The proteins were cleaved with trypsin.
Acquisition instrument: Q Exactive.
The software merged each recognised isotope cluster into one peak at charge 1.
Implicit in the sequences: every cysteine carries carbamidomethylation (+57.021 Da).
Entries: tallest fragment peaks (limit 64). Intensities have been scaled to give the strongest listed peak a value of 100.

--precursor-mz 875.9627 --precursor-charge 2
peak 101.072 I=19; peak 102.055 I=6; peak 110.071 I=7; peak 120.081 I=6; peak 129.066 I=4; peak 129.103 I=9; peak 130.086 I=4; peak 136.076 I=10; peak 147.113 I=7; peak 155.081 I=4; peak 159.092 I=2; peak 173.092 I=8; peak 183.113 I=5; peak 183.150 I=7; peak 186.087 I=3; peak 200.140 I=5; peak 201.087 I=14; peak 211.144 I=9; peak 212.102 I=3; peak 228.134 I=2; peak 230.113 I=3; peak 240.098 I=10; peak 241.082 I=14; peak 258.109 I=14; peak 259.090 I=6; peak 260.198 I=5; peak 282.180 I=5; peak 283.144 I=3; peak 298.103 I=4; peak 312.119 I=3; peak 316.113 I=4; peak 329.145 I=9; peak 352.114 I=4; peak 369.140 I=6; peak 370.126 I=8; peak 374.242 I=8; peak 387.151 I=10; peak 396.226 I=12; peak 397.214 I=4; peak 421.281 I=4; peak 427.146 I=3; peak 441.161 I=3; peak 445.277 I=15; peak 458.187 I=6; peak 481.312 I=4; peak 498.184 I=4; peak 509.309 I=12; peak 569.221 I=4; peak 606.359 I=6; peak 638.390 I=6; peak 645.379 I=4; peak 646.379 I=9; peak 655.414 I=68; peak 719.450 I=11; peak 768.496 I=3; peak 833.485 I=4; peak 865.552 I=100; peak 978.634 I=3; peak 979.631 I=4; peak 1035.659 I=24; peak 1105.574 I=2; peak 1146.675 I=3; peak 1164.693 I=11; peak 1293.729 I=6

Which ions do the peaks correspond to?
101.072: imm. Q | 102.055: imm. E | 129.103: y1-H2O | 130.086: y1-NH3 | 147.113: y1 | 173.092: a2 | 183.150: internal LP-CO | 186.087: internal AN | 200.140: internal NI-CO | 201.087: b2 | 211.144: internal LP | 228.134: internal NI | 230.113: internal EQ-CO | 240.098: internal EQ-H2O | 258.109: internal EQ | 260.198: y2 | 282.180: internal PLA | 298.103: internal EEG-H2O | 312.119: b3-NH3 | 316.113: internal EEG | 329.145: b3 | 369.140: internal EQE-H2O | 374.242: y3 | 387.151: internal EQE | 396.226: internal PLAN | 421.281: internal LPLP | 441.161: b4-NH3 | 445.277: y4 | 458.187: b4 | 481.312: y9-NH3(2+) | 509.309: internal PLANI | 569.221: b5-H2O | 606.359: internal PLPLAN | 638.390: y6-NH3 | 655.414: y6 | 768.496: y7 | 865.552: y8 | 978.634: y9 | 1035.659: y10 | 1146.675: y11-H2O | 1164.693: y11 | 1293.729: y12

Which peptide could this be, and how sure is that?
1. AEQEEEGLPLPLANIK: 0.99

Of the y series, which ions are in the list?
y1, y2, y3, y4, y6, y7, y8, y9, y10, y11 and y12.

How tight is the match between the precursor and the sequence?
The calculated m/z is 875.9647, so the error is -2.3 ppm.

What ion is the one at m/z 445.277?
m/z 445.277, ion y4, the last 4 residues (ANIK), charge 1+.